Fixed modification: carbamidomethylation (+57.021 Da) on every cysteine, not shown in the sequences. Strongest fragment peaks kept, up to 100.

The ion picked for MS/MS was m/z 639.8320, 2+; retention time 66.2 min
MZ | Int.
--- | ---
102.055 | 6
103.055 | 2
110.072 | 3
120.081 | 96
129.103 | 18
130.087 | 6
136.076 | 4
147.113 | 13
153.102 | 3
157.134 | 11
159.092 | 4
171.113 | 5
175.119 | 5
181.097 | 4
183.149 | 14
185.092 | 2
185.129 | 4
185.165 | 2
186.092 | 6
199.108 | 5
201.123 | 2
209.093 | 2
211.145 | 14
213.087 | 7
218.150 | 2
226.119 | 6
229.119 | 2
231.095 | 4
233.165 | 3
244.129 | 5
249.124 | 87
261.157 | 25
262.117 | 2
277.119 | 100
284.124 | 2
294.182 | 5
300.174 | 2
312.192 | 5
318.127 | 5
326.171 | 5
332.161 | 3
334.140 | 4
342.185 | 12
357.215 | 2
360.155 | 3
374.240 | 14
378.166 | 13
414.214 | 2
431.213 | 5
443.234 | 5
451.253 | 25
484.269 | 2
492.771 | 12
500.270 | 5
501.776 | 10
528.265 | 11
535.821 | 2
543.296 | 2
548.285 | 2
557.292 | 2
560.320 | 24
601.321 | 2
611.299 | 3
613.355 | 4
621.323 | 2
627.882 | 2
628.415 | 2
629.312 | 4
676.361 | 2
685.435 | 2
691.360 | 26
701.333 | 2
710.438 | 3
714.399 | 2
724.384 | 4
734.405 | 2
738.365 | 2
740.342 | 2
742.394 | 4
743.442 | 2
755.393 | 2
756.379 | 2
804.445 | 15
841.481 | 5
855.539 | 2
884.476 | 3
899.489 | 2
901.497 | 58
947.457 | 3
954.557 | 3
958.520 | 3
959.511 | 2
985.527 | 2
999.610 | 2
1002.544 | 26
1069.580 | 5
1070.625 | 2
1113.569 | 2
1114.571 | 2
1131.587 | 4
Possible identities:
1) FETPLMWLNK 0.99
Modifications: none; Molecular formula: C61H91N13O15S; Calculated monoisotopic mass: 1277.6478 Da; Backbone bonds with an ion: 9 of 9; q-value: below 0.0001; Species: Photorhabdus laumondii; Order taken from the database: none
What each peak is:
| m/z | ion |
|---|---|
| 102.06 | immonium E |
| 120.08 | immonium F |
| 129.10 | y1-H2O |
| 130.09 | y1-NH3 |
| 147.11 | y1 |
| 159.09 | immonium W |
| 171.11 | int TP-CO |
| 181.10 | int TP-H2O |
| 183.15 | int PL-CO |
| 199.11 | int TP |
| 211.15 | int PL |
| 213.09 | int ET-H2O |
| 231.10 | int ET |
| 244.13 | y2-NH3 |
| 249.12 | a2 |
| 261.16 | y2 |
| 277.12 | b2 |
| 294.18 | int TPL-H2O |
| 300.17 | int WL |
| 312.19 | int TPL |
| 318.13 | int MW |
| 342.19 | int PLM |
| 357.22 | y3-NH3 |
| 360.16 | b3-H2O |
| 374.24 | y3 |
| 378.17 | b3 |
| 414.21 | int WLN |
| 431.21 | int LMW |
| 443.23 | int TPLM |
| 451.25 | y7++ |
| 492.77 | y8-H2O++ |
| 501.78 | y8++ |
| 528.27 | int PLMW |
| 543.30 | y4-NH3 |
| 557.29 | y9-H2O++ |
| 560.32 | y4 |
| 691.36 | y5 |
| 701.33 | b6-H2O |
| 755.39 | int PLMWLN |
| 804.45 | y6 |
| 884.48 | y7-NH3 |
| 901.50 | y7 |
| 985.53 | y8-NH3 |
| 1002.54 | y8 |
| 1113.57 | y9-H2O |
| 1114.57 | y9-H2O 13C |
| 1131.59 | y9 |

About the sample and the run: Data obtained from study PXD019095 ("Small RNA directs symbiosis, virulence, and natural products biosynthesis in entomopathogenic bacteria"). Organism(s): Photorhabdus laumondii. Peptides were produced with trypsin as the protease. The mass spectrometer used for acquisition was Q Exactive.